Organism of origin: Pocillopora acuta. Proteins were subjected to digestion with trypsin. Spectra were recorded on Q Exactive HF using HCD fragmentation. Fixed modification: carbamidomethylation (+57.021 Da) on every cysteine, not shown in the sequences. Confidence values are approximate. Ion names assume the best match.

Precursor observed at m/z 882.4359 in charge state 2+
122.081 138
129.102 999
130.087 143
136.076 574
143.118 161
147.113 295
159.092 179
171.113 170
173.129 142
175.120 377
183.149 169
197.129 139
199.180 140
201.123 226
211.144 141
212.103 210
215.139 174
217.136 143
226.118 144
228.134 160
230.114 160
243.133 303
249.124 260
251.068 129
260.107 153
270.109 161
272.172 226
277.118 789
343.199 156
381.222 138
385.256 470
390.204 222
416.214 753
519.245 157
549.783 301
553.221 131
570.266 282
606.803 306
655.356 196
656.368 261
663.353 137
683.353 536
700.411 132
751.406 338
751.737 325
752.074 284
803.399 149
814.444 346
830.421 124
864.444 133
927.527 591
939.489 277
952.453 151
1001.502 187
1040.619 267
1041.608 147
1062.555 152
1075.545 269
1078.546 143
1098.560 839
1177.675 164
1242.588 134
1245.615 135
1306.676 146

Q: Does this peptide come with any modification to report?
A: None to report.

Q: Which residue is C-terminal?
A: Residue: lysine (K).

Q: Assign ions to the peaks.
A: y1-H2O+ 129.102, y10+ 1098.560, b2+ 277.118, y4+ 416.214, int PPNNFI 683.353, y10++ 549.783, y1+ 147.113, int PPNNF 570.266, a2+ 249.124, b3+ 390.204, y9+ 1001.502, int PGD 270.109, b4+ 519.245, y1-NH3+ 130.087, y11+ 1245.615

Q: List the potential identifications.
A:
1. FEIEFPPNNFIPGDK, very high

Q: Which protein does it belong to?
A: J domain-containing protein (pdam_00002568, A0A3M6TS14, Pocillopora damicornis), residues 274 to 288; the same sequence is also encoded elsewhere (other genes: 1).